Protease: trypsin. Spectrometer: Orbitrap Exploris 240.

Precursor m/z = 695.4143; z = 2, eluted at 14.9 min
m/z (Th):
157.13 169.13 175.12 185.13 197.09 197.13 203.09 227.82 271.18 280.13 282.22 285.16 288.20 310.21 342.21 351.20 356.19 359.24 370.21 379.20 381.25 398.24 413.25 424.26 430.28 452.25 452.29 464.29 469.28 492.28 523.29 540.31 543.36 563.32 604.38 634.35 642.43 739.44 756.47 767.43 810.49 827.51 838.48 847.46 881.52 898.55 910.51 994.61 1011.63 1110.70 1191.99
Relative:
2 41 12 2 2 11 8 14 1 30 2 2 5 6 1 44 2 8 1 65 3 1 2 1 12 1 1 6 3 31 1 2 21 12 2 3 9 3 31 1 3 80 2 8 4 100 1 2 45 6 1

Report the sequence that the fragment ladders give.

Converting the precursor at m/z 695.4143 (2+) to neutral mass gives 1388.814 Da.

y-ion series, C-terminus onward, starting at 19.018 (water plus a proton):
y1 175.12: +156.10 = R
y2 288.20: +113.08 = L/I
y3 359.24: +71.04 = A
y4 430.28: +71.04 = A
y5 543.36: +113.08 = L/I
y6 642.43: +99.07 = V
y7 756.47: +114.04 = N
y8 827.51: +71.04 = A
y9 898.55: +71.04 = A
y10 1011.63: +113.08 = L/I
y11 1110.70: +99.07 = V
MH+ exceeds the last y ion by 279.12, corresponding to an unread stretch

b series, read from the N-terminus, starting from a proton (1.007):
b ion 280.13: +279.12 = an unread stretch
b ion 379.20: +99.07 = V
b ion 492.28: +113.08 = L/I
b ion 563.32: +71.04 = A
b ion 634.35: +71.03 = A
b ion 847.46: +213.11 = a gap, perhaps G + R, or N + V

So far the sequence reads [279.12]VLAANVLAALR, with masses in place of the unread parts. Leu and Ile weigh the same, so both are written L.

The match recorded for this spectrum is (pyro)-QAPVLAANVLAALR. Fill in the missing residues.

The gap of 279.12 is (pyro)-QAP, calculated 279.122.
The whole peptide comes to 1388.814 Da, against 1388.814 measured.

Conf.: 0.99
Marked peaks:
* 175.12 = y1
* 288.20 = y2
* 359.24 = y3
* 430.28 = y4
* 543.36 = y5
* 642.43 = y6
* 756.47 = y7
* 827.51 = y8
* 898.55 = y9
* 1011.63 = y10
* 1110.70 = y11
* 604.38 = y12++
* 280.13 = b3
* 379.20 = b4
* 492.28 = b5
* 563.32 = b6
* 634.35 = b7
* 847.46 = b9
* 271.18 = y2-NH3
* 342.21 = y3-NH3
* 413.25 = y4-NH3
* 739.44 = y7-NH3
* 810.49 = y8-NH3
* 881.52 = y9-NH3
* 994.61 = y10-NH3
* 351.20 = a4
* 464.29 = a5
* 157.13 = LA-CO internal
* 169.13 = PV-CO internal
* 185.13 = LA internal
* 197.13 = PV internal
* 285.16 = ANV internal
* 310.21 = PVL internal
* 356.19 = AANV internal
* 370.21 = LAAN internal
* 381.25 = APVL internal
* 398.24 = ANVL internal
* 452.29 = PVLAA internal